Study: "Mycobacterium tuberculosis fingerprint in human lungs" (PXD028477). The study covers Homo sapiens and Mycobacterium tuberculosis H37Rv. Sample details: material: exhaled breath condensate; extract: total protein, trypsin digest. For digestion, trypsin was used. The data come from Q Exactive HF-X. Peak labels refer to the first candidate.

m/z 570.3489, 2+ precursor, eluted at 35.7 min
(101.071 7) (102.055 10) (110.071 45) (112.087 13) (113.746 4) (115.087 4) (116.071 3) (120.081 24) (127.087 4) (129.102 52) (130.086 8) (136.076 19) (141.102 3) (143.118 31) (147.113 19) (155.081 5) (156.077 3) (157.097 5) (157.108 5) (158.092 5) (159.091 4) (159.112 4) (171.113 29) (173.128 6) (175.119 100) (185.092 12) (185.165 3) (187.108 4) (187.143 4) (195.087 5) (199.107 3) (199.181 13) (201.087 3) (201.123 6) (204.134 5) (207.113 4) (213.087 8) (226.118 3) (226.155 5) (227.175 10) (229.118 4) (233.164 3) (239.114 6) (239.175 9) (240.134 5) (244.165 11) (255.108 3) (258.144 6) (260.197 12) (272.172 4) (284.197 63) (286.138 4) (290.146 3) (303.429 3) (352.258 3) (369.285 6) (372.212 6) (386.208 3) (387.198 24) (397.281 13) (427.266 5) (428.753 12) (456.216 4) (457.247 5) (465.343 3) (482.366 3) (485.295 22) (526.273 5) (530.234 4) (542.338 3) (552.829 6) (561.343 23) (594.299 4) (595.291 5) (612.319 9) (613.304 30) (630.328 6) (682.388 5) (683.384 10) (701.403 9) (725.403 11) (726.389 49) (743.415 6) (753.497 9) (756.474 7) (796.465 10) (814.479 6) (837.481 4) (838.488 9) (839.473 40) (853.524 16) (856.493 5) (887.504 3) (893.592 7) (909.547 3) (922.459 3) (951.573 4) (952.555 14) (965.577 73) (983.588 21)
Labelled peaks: y(1)+ +R 175.12, y(2)+ +D 290.15, y(3)+ +P 387.20, y(5)+ +SR 630.33, y(6)+ +L 743.42, y(6)++ 372.21, y(7)+ +L 856.49, y(7)++ 428.75, y(8)++ +L 485.30, b(2)+ +GL 171.11, b(3)+ +L 284.20, b(4)+ +L 397.28, b(7)+ +LSR 753.50, b(9)+ +PD 965.58, y(1)-H2O+ 157.11, y(1)-NH3+ 158.09, y(4)-NH3+ 526.27, y(5)-H2O+ 612.32, y(5)-NH3+ 613.30, y(6)-H2O+ 725.40, y(6)-NH3+ 726.39, y(7)-H2O+ 838.49, y(7)-NH3+ 839.47, y(8)-H2O+ 951.57, y(8)-NH3+ 952.56, a(2)+ 143.12, a(4)+ 369.29, prec-H2O++ 561.34, LS-CO internal 173.13, PD-CO internal 185.09, LL-CO internal 199.18, LS internal 201.12, PD internal 213.09, LL internal 227.18, SRPD internal 456.22, imm. R-NH3 112.09
Best match: GLLLLSRPDR, 99%
Formula: C50H90N16O14 | Monoisotopic mass: 1138.6822 Da | Mass error: +0.9 ppm | Protein match: Inter-alpha-trypsin inhibitor heavy chain H4 (ITIH4, Q3T052) | Residues: 819-828 | Specificity: one end was not made by the enzyme